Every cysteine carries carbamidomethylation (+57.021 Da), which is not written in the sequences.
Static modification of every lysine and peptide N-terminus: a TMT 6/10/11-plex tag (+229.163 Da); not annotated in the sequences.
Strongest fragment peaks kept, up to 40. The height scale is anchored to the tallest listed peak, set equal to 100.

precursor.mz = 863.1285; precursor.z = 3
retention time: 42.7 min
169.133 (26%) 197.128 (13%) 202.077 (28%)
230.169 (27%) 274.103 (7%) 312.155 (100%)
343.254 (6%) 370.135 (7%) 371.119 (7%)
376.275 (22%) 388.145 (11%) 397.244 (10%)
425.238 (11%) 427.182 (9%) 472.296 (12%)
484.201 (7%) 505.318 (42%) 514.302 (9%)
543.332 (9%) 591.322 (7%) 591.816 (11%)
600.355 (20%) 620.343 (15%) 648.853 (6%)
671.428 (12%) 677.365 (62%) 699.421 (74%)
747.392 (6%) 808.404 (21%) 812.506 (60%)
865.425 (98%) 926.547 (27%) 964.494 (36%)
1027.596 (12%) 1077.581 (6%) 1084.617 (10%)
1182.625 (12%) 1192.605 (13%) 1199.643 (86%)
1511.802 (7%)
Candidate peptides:
1. IEAGVINTGDPVDIVGMGDEK [firm, 99%]
PTMs: only the fixed ones
Share of listed intensity explained: 89%
Bonds covered: 19 of 20
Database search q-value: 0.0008
Protein match: Elongation factor Tu (tuf, A0A1Z3W546)
Residues: 240-260
Neutral mass: 2586.364 Da
Explained peaks:
312.16 → int DPV
865.43 → y6
1199.64 → b10
699.42 → b5
677.37 → y4
812.51 → b6
505.32 → y2
964.49 → y7
230.17 → whole tag
926.55 → b7
169.13 → int PV-28
376.28 → y1
808.40 → y5
600.36 → b4
620.34 → y3
1192.61 → y9
197.13 → int PV
472.30 → b2
1182.63 → b10-17
671.43 → a5
1027.60 → b8
425.24 → int PVDI
388.15 → int NTGD
1084.62 → b9
427.18 → int DPVD
543.33 → b3
274.10 → int TGD
1077.58 → y8
343.25 → b1

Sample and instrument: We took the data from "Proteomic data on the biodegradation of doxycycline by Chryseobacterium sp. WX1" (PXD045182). This one is from Chryseobacterium sp. P567. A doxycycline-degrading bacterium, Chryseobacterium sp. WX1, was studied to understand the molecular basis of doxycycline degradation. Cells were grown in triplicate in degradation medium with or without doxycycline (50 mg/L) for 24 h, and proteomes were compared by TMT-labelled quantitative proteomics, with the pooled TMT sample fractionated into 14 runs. Conditions of this sample: strain: WX1; material: cells; time: 24 h; medium: doxycycline degradation medium. Peptides were produced with trypsin as the protease. How were the spectra acquired? On Orbitrap Exploris 480, using HCD.